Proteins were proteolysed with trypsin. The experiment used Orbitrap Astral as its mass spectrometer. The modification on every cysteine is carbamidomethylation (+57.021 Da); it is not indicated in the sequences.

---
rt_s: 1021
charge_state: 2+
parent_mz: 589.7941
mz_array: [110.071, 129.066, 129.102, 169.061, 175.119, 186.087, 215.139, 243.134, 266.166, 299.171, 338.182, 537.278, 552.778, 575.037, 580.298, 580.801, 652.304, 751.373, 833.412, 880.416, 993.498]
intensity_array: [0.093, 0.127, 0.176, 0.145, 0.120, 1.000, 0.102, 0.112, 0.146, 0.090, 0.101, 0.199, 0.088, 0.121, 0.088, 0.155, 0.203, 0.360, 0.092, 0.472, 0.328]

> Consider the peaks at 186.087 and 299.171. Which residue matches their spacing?
Gap: 113.084 | Match: leucine or isoleucine (L/I) | Residue mass: 113.084

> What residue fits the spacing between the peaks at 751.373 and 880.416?
A residue mass of 129.043, that of glutamate (E), matches the observed gap of 129.043.

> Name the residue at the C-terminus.
Residue: arginine (R).

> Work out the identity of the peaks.
175.119 y1 | 338.182 y2 | 537.278 y4 | 652.304 y5 | 751.373 y6 | 880.416 y7 | 993.498 y8 | 186.087 b2 | 299.171 b3 | 169.061 b2-NH3 | 215.139 int. IE-CO | 243.134 int. IE

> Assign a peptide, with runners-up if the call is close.
GQIEVDQAYR (confidence 99%)

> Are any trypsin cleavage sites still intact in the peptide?
Zero missed sites.